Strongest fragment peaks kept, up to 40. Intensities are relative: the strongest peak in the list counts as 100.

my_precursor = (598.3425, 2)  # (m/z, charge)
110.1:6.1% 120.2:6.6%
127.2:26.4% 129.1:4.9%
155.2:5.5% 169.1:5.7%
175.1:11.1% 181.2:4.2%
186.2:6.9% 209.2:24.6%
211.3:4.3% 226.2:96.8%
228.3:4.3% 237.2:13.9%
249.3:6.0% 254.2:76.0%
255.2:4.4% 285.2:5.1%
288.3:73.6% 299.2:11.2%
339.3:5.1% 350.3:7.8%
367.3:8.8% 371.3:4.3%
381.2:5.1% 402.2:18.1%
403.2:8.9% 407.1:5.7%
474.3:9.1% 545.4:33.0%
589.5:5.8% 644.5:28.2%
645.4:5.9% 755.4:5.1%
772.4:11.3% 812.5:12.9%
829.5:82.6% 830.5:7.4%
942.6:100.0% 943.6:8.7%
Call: [Delta:H(2)C(2)]-QVIGQVAADLR
Reliability: high
Theoretical neutral mass: 1194.6721 Da
Explained intensity: 82%
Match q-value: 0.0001
Neutral mass: 1194.670 Da
Labelled peaks:
a1	127.2
b1	155.2
y1	175.1
a2	226.2
b2-NH3	237.2
b2	254.2
y2	288.3
a3	339.3
b3-NH3	350.3
b3	367.3
y4	474.3
y5	545.4
prec-H2O(2+)	589.5
y6	644.5
y6 iso1	645.4
y7-NH3	755.4
y7	772.4
y8-NH3	812.5
y8	829.5
y8 iso1	830.5
y9	942.6
y9 iso1	943.6

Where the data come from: Sample conditions: organism: Salmonella enterica serovar Typhimurium; material: cells; medium: M9CA medium with glucose. The sample was digested using trypsin. The mass spectrometer used for acquisition was Orbitrap Fusion Lumos. Expect fragment mass errors of up to 0.5 m/z.